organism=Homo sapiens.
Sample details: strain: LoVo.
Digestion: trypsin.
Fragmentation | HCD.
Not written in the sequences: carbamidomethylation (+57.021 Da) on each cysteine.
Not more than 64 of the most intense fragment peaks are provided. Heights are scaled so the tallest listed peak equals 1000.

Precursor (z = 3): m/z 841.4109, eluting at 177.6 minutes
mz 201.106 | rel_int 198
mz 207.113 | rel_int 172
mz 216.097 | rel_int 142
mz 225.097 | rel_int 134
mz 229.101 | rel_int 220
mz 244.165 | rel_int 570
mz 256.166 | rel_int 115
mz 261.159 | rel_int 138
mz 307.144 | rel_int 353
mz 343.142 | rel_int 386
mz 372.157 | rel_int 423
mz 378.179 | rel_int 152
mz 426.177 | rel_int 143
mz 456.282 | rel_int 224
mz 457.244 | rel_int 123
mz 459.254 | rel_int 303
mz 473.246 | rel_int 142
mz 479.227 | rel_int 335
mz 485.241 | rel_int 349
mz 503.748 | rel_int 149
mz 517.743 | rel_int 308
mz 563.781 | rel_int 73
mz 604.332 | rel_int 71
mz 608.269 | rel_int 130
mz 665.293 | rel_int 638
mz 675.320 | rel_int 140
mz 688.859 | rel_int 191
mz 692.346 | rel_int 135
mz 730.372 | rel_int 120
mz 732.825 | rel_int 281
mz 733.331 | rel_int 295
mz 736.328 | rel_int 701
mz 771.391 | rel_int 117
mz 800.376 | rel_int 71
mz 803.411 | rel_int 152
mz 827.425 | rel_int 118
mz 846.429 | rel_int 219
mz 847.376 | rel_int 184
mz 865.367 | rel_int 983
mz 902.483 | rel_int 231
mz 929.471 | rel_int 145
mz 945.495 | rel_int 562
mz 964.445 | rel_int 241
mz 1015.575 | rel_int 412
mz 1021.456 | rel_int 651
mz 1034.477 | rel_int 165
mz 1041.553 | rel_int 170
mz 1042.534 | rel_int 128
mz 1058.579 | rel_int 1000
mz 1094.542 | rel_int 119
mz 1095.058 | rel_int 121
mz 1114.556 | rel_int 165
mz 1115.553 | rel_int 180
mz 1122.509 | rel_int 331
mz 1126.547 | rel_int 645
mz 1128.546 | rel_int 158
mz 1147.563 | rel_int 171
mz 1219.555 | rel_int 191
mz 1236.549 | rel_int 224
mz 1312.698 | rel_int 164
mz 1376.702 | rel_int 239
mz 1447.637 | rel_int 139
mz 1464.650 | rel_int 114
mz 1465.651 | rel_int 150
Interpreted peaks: 307.144 y2, 378.179 y3, 479.227 y4, 608.269 y5, 665.293 y6, 736.328 y7, 865.367 y8, 964.445 y9, 1021.456 y10, 1122.509 y11, 1236.549 y12, 1464.650 y14, 732.825 y14²⁺, 846.429 b6, 945.495 b7, 473.246 b7²⁺, 1058.579 b8, 929.471 b16²⁺, 1447.637 y14-NH3, 1041.553 b8-NH3, 692.346 b11-NH3²⁺, 771.391 b13-NH3²⁺, 201.106 PM-CO internal, 216.097 NT internal, 229.101 PM internal, 343.142 PMN internal, 733.331 y14²⁺ 13C, 1465.651 y14 13C
Top candidate: (+43.01)-LFNYHKVLPMNTGVEAGETACK - more likely than not; else LFNYHK(+43.01)VLPMNTGVEAGETACK - less likely
The fragments leave the site open.
Source protein: Ornithine aminotransferase, mitochondrial (OAT, P04181); Position in protein: 130-151; Taxon: Homo sapiens